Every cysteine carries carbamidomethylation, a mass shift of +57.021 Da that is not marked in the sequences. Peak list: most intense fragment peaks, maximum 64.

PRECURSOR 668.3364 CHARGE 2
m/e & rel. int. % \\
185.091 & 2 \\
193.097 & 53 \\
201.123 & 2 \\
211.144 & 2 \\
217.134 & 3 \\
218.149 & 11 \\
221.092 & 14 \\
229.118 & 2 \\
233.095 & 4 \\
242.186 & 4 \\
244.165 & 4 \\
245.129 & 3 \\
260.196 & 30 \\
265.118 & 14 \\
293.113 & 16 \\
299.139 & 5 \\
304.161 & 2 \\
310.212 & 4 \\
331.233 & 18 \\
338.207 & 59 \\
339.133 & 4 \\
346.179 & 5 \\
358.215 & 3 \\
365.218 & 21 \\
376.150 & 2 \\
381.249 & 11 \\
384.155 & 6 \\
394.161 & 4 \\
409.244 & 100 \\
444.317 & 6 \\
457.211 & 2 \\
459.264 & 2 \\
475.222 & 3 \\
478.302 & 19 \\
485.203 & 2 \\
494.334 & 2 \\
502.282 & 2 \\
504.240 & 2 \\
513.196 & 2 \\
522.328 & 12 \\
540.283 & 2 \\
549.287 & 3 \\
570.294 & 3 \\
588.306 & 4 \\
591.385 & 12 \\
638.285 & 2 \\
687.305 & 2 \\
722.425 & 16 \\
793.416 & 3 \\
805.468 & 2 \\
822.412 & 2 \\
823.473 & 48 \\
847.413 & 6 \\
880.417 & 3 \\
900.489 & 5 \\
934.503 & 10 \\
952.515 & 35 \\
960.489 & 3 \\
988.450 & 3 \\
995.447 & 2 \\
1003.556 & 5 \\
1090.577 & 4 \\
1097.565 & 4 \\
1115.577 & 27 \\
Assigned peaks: a2 = 193.097; y2-NH3 = 201.123; y2 = 218.149; b2 = 221.092; internal-TM = 233.095; internal-MI = 245.129; internal-YE-CO = 265.118; internal-YE = 293.113; internal-TMI = 346.179; internal-MIL = 358.215; y3 = 365.218; internal-YET-H2O = 376.150; b3 = 384.155; internal-YET = 394.161; internal-TMIL = 459.264; internal-ETMI = 475.222; y4 = 478.302; a4 = 485.203; b4 = 513.196; y9-H2O++ = 549.287; y5 = 591.385; y6 = 722.425; y7-H2O = 805.468; y7 = 823.473; y8-H2O = 934.503; y8 = 952.515; y9-H2O = 1097.565; y9 = 1115.577
Interpretation: GYYETMILFAK (almost certain, 99%)
Modifications: none
Chemical formula: C64H94N12O17S
Theoretical neutral mass: 1334.6581 Da
Error: +0.1 ppm
Explained intensity: 51%
Cleavages seen: 8 of 10
Protein: Uncharacterized protein (CTHT_0014760, G0S1T6)
Residues: 179-189

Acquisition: Organism of origin: Thermochaetoides thermophila. Recorded for this sample: material: purified mitochondrial complex I. The protein sample was treated with trypsin for digestion. The measurements used Orbitrap Fusion Lumos as the mass spectrometer and HCD for fragmentation.